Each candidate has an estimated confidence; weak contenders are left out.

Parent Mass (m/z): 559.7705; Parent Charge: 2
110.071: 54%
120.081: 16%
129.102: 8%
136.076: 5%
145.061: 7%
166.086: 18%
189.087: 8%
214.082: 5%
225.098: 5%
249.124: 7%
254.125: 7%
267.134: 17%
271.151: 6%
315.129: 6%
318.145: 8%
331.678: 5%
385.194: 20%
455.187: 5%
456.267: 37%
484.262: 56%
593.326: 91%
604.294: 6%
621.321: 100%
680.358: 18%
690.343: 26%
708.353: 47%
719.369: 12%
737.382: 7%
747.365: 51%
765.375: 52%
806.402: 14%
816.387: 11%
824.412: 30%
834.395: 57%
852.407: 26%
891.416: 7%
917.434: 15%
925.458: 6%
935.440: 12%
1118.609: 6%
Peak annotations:
b5+: 621.321
a5+: 593.326
b8-H2O+: 834.395
b4+: 484.262
Imm-H: 110.071
b7+: 765.375
b7-H2O+: 747.365
b6+: 708.353
a4+: 456.267
a8+: 824.412
b6-H2O+: 690.343
b8+: 852.407
b3+: 385.194
a6+: 680.358
y1+: 166.086
y2+: 267.134
Imm-F: 120.081
b9-H2O+: 935.440
int. ST: 189.087
y6++: 318.145
y2-H2O+: 249.124
b2-NH3+: 254.125
a7+: 737.382
int. SG: 145.061
b2+: 271.151
b5-NH3+: 604.294
int. HS: 225.098
Interpretation: NRNVHSGSTF
Estimated confidence: confident
Runners-up: none
Modified residues: none; Molecular formula: C46H71N17O16; Monoisotopic mass: 1117.5265 Da; From protein: Inter-alpha-trypsin inhibitor heavy chain H4 (ITIH4, Q14624); Residues the ladder does not order: N1-R2

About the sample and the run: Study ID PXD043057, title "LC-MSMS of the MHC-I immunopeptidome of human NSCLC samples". Organism: Homo sapiens. Sample conditions: material: lung tumor tissue; clinical group: non-small cell lung carcinoma; extract: MHC class I immunoprecipitation (W6/32), eluted peptides. The peptides under study were measured in the absence of a protease digestion step. MS used: orbitrap.